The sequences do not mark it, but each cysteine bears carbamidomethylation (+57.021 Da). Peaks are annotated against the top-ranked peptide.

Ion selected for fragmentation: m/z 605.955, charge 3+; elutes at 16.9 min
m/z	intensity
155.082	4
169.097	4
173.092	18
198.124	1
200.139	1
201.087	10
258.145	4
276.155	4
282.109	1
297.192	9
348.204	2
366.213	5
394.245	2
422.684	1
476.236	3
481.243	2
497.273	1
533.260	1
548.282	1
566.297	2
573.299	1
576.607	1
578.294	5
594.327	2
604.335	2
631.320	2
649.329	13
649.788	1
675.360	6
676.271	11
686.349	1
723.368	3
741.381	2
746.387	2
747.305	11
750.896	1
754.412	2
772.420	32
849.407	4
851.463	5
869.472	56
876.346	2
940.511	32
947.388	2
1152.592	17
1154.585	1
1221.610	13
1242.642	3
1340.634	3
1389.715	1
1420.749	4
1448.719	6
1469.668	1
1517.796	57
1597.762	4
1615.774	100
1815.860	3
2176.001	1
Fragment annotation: 169.10 [internal PA], 173.09 [a2], 200.14 [internal AK], 201.09 [b2], 258.15 [y2-H2O], 276.16 [y2], 297.19 [internal PAK], 394.25 [internal PPAK], 476.24 [y4], 497.27 [b5], 566.30 [b6-H3PO4], 573.30 [precursor-H3PO4^3], 594.33 [internal PPAKAE], 604.34 [y5], 676.27 [internal PAKS[Phospho]PD], 754.41 [y7-H2O], 772.42 [y7], 849.41 [b9-H3PO4], 851.46 [y8-H2O], 869.47 [y8], 876.35 [b8], 940.51 [y9], 947.39 [b9], 1152.59 [y11], 1221.61 [y12-H3PO4], 1242.64 [b13-H3PO4], 1340.63 [b13], 1420.75 [y14-H3PO4], 1517.80 [y15-H3PO4], 1597.76 [y15-H2O], 1615.77 [y15], 1815.86 [precursor]
Sequence: AEPAKS[Phospho]PDAPPAKAEEK (near certain)
Share of listed intensity explained: 84% | Bonds covered: 9 of 16 | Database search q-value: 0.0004 | Order taken from the database: A1-E2, P3-K5, P7-D8, P11-A12, A14-E15, E16-K17

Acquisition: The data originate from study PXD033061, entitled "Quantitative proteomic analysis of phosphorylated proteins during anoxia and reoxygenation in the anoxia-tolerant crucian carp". Derived from Carassius carassius. The sample: material: brain; extract: phosphopeptides (TiO2 enrichment). Digestion enzyme: trypsin. Which instrument? Q Exactive.